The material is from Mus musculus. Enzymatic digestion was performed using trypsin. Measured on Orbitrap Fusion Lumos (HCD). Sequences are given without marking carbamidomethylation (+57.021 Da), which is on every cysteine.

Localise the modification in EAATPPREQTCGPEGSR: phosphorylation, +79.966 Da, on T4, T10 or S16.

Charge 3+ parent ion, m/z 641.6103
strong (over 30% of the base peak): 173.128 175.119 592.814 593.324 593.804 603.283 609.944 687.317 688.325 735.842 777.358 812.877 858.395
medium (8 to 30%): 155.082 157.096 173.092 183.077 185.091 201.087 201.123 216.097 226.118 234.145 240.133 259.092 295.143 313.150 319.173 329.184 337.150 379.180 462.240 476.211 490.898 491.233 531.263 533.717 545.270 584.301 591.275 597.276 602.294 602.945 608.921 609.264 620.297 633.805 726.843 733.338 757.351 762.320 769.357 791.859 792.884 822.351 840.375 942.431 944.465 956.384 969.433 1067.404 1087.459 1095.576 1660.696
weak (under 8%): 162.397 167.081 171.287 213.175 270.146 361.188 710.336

The site is T4, that is, EAAT(ph)PPREQTCGPEGSR. A fit to y12++ at 687.317 and y13++ at 735.842 is obtained with T4 and not with T10. The evidence from y6+ at 602.294, y12++ at 687.317 and y13++ at 735.842 fits T4 and not S16.

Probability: 99%
Identified fragments: 175.119 (y1+); 319.173 (y3+); 545.270 (y5+); 602.294 (y6+); 762.320 (y7+); 687.317 (y12++); 735.842 (y13++); 201.087 (b2+); 216.097 (y4-NH3++); 726.843 (y13-H2O++); 777.358 (y14-H3PO4++); 812.877 (y15-H3PO4++); 183.077 (b2-H2O+); 173.092 (a2+)